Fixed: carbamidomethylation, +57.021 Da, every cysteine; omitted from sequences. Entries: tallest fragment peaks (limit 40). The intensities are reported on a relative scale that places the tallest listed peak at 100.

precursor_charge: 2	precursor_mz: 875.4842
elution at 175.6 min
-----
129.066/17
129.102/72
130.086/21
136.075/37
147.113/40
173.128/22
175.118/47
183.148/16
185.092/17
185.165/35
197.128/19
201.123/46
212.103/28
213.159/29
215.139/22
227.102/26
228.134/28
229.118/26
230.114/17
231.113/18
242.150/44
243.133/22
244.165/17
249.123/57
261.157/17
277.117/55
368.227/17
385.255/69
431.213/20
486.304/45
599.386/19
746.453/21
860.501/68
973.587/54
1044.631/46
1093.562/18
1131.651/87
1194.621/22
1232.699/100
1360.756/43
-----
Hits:
  EFLQTSAINFLTPLR, 99%
Mods: none
Monoisotopic mass: 1748.9461 Da
Intensity explained: 60%
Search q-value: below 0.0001
Protein match: Endophilin-B2b isoform X1 (sh3glb2b, A0A8M9Q303)
Protein positions: 135-149
Species: Danio rerio
Measured neutral mass: 1748.954 Da
Peaks accounted for: 175.12 is y_1, 197.13 is int(LT-18), 212.10 is int(QT-18), 215.14 is int(LT), 228.13 is int(IN), 230.11 is int(QT), 242.15 is int(LQ), 249.12 is a_2, 261.16 is int(FL), 277.12 is b_2, 368.23 is y_3-17, 385.26 is y_3, 486.30 is y_4, 599.39 is y_5, 746.45 is y_6, 860.50 is y_7, 973.59 is y_8, 1131.65 is y_10, 1232.70 is y_11, 1360.76 is y_12

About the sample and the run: The sample was prepared from Danio rerio. Recorded for this sample: material: whole brain homogenate. Digestion of the proteins employed trypsin. Data were collected on Q Exactive.